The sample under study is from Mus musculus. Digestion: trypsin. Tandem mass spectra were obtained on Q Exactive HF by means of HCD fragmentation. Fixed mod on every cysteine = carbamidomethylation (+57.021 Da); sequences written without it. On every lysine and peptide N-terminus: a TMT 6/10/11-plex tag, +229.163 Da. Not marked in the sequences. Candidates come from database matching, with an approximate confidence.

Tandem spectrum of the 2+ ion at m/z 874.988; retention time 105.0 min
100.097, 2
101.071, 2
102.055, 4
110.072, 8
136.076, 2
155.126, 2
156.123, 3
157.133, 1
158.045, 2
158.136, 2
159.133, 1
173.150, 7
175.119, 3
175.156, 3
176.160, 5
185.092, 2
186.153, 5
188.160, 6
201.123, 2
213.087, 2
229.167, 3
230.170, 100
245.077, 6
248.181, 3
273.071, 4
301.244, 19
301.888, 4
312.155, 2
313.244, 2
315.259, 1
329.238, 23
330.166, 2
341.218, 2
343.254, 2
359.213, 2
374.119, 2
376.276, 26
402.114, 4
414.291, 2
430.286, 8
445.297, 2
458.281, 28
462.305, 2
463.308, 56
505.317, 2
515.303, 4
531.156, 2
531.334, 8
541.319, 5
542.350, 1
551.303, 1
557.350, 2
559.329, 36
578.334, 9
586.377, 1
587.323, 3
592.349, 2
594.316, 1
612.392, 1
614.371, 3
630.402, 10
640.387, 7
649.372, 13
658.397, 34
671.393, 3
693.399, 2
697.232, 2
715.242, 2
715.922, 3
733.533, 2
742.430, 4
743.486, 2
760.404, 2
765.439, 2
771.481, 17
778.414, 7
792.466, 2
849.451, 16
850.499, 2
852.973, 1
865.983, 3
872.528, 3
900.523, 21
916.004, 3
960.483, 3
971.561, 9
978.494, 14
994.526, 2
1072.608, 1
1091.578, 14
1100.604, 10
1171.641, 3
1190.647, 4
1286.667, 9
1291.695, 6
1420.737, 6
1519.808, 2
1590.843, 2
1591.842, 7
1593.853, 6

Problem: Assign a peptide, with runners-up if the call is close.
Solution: VETVIEAEADSK
Match confidence: confident

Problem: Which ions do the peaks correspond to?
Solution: imm E at 102.055 | int. TV at 201.123 | tag ion at 230.170 | a1 at 301.244 | int. ETV-H2O at 312.155 | b1 at 329.238 | int. ETV at 330.166 | y1 at 376.276 | a2 at 430.286 | y2-H2O at 445.297 | b2 at 458.281 | y2 at 463.308 | a3 at 531.334 | b3-H2O at 541.319 | b3 at 559.329 | y3 at 578.334 | a4 at 630.402 | b4-H2O at 640.387 | y4 at 649.372 | b4 at 658.397 | a5 at 743.486 | y5-H2O at 760.404 | b5 at 771.481 | y5 at 778.414 | y6 at 849.451 | precursor-H2O^2 at 865.983 | a6 at 872.528 | b6 at 900.523 | y7-H2O at 960.483 | b7 at 971.561 | y7 at 978.494 | a8 at 1072.608 | y8 at 1091.578 | b8 at 1100.604 | b9 at 1171.641 | y9 at 1190.647 | b10 at 1286.667 | y10 at 1291.695 | y11 at 1420.737
Further peaks fit a co-eluting peptide: VLDRPGPPEGPLAVSDVTSEK, 3+, precursor 874.49. Ions: y2 at 505.317 | b3 at 557.350 | y3 at 592.349 | y4 at 693.399 | y5 at 792.466 | y7 at 994.526